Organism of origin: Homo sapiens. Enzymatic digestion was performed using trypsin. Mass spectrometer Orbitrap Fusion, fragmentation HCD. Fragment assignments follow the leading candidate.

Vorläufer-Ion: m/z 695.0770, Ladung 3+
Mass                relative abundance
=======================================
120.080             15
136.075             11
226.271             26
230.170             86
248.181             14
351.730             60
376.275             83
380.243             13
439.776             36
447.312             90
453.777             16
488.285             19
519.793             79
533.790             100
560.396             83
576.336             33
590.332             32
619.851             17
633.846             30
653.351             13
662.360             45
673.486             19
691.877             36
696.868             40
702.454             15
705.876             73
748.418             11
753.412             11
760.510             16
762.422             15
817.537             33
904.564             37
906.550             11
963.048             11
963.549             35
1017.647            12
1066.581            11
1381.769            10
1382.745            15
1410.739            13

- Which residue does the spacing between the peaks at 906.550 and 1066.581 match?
  gap=160.031; residue=cysteine (C) with carbamidomethylation; residue mass=160.031

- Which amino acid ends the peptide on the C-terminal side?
  Lysine, written K.

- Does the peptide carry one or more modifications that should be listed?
  Yes, report a TMT 6/10/11-plex tag on the N-terminus, a TMT 6/10/11-plex tag on K1, carbamidomethylation on C5 and a TMT 6/10/11-plex tag on K13.

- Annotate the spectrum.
  y(1) +K(+229.16): 376.28
y(2) +A: 447.31
y(3) +L: 560.40
y(4) +I: 673.49
y(5) +S: 760.51
y(6) +G: 817.54
y(7) +S: 904.56
y(8) +L: 1017.65
y(11) +GFC(+57.02): 1381.77
b(2) +(+229.16)-K(+229.16)D: 702.45
b(2)^2: 351.73
b(3)^2 +G: 380.24
b(4) +F: 906.55
b(4)^2: 453.78
b(5) +C(+57.02): 1066.58
b(5)^2: 533.79
b(6)^2 +L: 590.33
b(7)^2 +S: 633.85
b(8)^2 +G: 662.36
b(9) +S: 1410.74
b(9)^2: 705.88
b(10)^2 +I: 762.42
b(8)-H2O^2: 653.35
b(9)-H2O^2: 696.87
b(10)-H2O^2: 753.41
a(9): 1382.75
imm. F: 120.08
whole tag: 230.17

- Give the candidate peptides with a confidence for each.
  (+229.16)-K(+229.16)DGFC(+57.02)LSGSILAK(+229.16)
Certainty: high, 99%

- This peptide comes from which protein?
  Oxysterol-binding protein-related protein 8 (OSBPL8, Q9BZF1), residues 527 to 539.

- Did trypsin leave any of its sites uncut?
  1 skipped, after K1.

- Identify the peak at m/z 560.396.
  That peak, m/z 560.396, is y(3): the last 3 residues (LAK), charge 1+.

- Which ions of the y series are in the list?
  y1, y2, y3, y4, y5, y6, y7, y8 and y11.